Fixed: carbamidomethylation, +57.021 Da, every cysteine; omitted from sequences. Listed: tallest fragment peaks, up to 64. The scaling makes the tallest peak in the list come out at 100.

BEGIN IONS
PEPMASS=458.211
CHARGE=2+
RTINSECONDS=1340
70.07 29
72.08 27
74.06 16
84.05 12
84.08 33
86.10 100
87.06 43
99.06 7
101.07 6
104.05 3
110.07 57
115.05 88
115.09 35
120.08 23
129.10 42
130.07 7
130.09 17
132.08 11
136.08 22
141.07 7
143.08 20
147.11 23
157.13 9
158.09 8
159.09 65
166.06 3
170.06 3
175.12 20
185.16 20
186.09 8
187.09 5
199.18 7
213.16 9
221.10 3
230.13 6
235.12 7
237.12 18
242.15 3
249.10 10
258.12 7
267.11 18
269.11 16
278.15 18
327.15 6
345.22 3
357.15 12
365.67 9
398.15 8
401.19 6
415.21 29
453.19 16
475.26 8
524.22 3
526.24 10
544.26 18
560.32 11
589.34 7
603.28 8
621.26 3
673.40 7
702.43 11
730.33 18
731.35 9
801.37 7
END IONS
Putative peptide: (carb)-AAWEHMK 0.99
Modified residues: carbamylation on the N-terminus
Formula: C40H58N12O11S
Calculated monoisotopic mass: 914.4069 Da
Intensity explained: 50%
Annotated peaks: imm E-H2O (84.05) | imm K-NH3 (84.08) | a1 (87.06) | imm M (104.05) | imm H (110.07) | b1 (115.05) | y1-H2O (129.10) | y1-NH3 (130.09) | y1 (147.11) | a2 (158.09) | imm W (159.09) | b2 (186.09) | y2 (278.15) | y5-NH3²⁺ (357.15) | y5²⁺ (365.67) | internal EHM (398.15) | y6²⁺ (401.19) | y3 (415.21) | internal WEH (453.19) | internal AWEH (524.22) | y4-H2O (526.24) | y4 (544.26) | y5 (730.33) | y6 (801.37)

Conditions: The sample was sourced from Homo sapiens. Sample conditions: material: lung tissue; clinical group: adjacent non-tumor lung; method: label-free LC-MS/MS, Q Exactive, basic reversed-phase fractionation; fraction: bRPLC fraction 06. The enzyme used for digestion was trypsin. The fragmentation method was HCD.